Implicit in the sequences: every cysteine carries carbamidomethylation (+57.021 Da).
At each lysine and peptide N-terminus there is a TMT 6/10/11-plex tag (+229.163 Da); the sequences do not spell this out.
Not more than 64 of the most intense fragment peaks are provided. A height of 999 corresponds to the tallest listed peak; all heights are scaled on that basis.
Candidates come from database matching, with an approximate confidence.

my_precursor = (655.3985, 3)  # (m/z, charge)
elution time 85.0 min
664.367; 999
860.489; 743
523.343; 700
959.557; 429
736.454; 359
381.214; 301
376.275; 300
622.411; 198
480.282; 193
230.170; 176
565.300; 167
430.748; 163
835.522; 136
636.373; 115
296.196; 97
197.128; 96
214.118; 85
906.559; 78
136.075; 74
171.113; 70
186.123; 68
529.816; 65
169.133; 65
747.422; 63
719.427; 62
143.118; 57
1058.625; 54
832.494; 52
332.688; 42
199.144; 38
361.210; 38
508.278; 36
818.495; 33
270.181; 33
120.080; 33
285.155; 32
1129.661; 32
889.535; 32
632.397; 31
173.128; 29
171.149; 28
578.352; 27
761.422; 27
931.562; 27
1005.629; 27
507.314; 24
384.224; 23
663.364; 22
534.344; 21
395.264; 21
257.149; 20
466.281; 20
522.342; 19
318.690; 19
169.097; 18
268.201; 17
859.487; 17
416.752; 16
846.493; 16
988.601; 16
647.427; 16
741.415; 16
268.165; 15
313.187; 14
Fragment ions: [(664.367, "b4"), (860.489, "b6"), (523.343, "y2"), (959.557, "b7"), (736.454, "y4"), (376.275, "y1"), (622.411, "y3"), (480.282, "a2"), (230.170, "tag ion"), (565.300, "b3"), (835.522, "y5"), (636.373, "a4"), (296.196, "int VPV"), (197.128, "int VP"), (214.118, "int VN"), (906.559, "y6"), (171.113, "int VA"), (186.123, "int VN-CO"), (169.133, "int VP-CO"), (719.427, "y4-NH3"), (143.118, "int VA-CO"), (1058.625, "b8"), (832.494, "a6"), (199.144, "int VV"), (361.210, "b1"), (508.278, "b2"), (818.495, "y5-NH3"), (270.181, "int VVA"), (120.080, "immonium F"), (285.155, "int AVN"), (1129.661, "b9"), (889.535, "y6-NH3"), (171.149, "int VV-CO"), (761.422, "b5"), (931.562, "a7"), (1005.629, "y7"), (384.224, "int VAVN"), (395.264, "int VPVV"), (988.601, "y7-NH3"), (313.187, "int VNV")]
Candidates:
#1 MFGVPVVVAVNVFK, probability 99%
Calculated monoisotopic mass: 1963.1735 Da
Mass error: +0.1 ppm
Explained intensity: 84%
Bonds covered: 13 of 13
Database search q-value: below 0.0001
Protein match: C-1-tetrahydrofolate synthase, cytoplasmic (Mthfd1, Q922D8)
Measured neutral mass: 1963.174 Da
Order taken from the database: none

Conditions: Organism(s): Mus musculus. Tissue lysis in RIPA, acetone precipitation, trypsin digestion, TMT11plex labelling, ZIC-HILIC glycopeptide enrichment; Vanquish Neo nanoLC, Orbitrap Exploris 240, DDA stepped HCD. The sample: strain: C57BL/6N; sex: male and female mixed in TMT set. Peptides were produced with trypsin as the protease. For these measurements the instrument was Orbitrap Exploris 240 and fragmentation was done by HCD.